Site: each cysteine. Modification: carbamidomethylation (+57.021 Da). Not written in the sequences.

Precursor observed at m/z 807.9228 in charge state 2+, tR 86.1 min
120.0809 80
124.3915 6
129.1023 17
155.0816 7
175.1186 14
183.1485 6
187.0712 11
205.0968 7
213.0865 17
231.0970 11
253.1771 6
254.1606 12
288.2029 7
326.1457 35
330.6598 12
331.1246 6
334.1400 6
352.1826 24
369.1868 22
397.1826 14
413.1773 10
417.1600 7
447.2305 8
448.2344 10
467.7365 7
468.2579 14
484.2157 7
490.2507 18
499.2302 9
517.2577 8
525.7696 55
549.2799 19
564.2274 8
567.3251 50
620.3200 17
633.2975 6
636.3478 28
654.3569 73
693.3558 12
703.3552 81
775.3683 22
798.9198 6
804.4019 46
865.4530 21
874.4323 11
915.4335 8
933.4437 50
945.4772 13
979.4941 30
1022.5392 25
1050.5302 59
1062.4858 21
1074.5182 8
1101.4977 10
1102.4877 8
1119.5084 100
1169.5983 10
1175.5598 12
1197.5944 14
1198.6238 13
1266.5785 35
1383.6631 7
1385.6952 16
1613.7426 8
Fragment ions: y1 175.1186, y4 447.2305, y6 633.2975, y8 775.3683, y9 874.4323, y10 945.4772, y11 1074.5182, y12 1175.5598, y14 1385.6952, y14²⁺ 693.3558, precursor-H2O²⁺ 798.9198
Matches: {"KTPLTEAVAAADSQGR": "90%"}
Modifications: none | Molecular formula: C67H115N21O25 | Calculated monoisotopic mass: 1613.8373 Da | Precursor mass error: -3.9 ppm | Explained intensity: 10% | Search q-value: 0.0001 | Neutral mass: 1613.831 Da | Residues the ladder does not order: K1-T2, P3-L4, A11-D12, S13-G15

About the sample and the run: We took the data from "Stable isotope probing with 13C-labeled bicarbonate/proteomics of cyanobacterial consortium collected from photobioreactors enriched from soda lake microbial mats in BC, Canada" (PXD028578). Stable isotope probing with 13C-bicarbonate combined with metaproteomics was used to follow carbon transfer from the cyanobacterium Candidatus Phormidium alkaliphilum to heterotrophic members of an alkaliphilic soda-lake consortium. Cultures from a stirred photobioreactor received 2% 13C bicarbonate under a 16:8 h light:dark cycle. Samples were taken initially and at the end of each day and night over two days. Conditions of this sample: organism: cyanobacterial consortium (Candidatus Phormidium alkaliphilum with heterotrophic bacteria); material: cell pellet; treatment: 13C-bicarbonate (2% 13C); setting: stirred photobioreactor, 16:8 h light:dark. Digested with trypsin. Instrument = Q Exactive; fragmentation = HCD.